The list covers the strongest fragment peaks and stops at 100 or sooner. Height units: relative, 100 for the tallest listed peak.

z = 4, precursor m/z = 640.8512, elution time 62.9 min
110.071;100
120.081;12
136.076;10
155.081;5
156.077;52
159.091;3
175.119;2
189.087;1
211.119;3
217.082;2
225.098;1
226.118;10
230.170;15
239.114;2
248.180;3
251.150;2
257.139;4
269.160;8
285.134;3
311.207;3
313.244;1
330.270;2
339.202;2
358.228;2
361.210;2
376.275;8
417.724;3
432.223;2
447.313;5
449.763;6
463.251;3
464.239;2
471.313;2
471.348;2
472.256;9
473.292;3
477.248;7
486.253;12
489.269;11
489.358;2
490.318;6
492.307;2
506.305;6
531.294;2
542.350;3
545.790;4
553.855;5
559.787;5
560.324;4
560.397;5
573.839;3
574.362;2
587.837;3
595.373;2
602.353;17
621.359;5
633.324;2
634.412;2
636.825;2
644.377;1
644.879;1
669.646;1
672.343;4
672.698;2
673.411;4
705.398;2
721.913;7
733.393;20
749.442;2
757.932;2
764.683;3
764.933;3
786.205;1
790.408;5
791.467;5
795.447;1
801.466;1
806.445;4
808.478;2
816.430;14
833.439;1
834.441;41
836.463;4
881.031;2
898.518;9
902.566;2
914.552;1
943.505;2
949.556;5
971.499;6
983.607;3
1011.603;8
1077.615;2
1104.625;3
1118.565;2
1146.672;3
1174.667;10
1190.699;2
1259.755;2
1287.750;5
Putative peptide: (tmt)-MQIMTHFPGAISDK(tmt)IYIH - very strong, 99%
Elemental formula: C112[13C]8H188N26[15N]2O29S2
Calculated monoisotopic mass: 2559.3748 Da
Matched intensity: 69%
Backbone bonds with an ion: 15 of 17
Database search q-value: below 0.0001
From protein: D-beta-hydroxybutyrate dehydrogenase, mitochondrial (Bdh1, Q80XN0)
Residues: 326-343
Taxon: Mus musculus
Precursor neutral mass: 2559.376 Da
Stretches of unproven order: P8-G9, S12-D13
Fragment ions: 110.071 (Imm-H), 120.081 (Imm-F), 136.076 (Imm-Y), 155.081 (internal PG), 156.077 (y1), 211.119 (internal TH-CO), 226.118 (internal PGA), 230.170 (intact tag), 239.114 (internal TH), 251.150 (y2-H2O), 257.139 (internal HF-CO), 269.160 (y2), 285.134 (internal HF), 339.202 (internal PGAI), 361.210 (b1), 432.223 (y3), 471.348 (internal K(tmt)I), 473.292 (internal DK(tmt)), 477.248 (b6-H2O^2), 486.253 (b6^2), 489.269 (b2), 559.787 (b7^2), 560.324 (internal SDK(tmt)), 574.362 (a3), 602.353 (b3), 634.412 (internal K(tmt)IY), 636.825 (b9^2), 644.879 (y9^2), 672.343 (b10^2), 672.698 (b14^3), 673.411 (internal ISDK(tmt)), 705.398 (a4), 721.913 (y11^2), 733.393 (b4), 749.442 (internal DK(tmt)IY), 795.447 (y12^2), 806.445 (a5), 816.430 (b5-H2O), 834.441 (b5), 902.566 (y5), 943.505 (a6), 971.499 (b6), 1104.625 (y7), 1118.565 (b7)

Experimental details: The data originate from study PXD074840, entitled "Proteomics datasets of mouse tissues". The sample was taken from Mus musculus. The sample: strain: C57BL/6N; sex: male and female mixed in TMT set. The peptides come from proteins digested with trypsin. Tandem mass spectra were obtained on Orbitrap Exploris 240 by means of HCD fragmentation.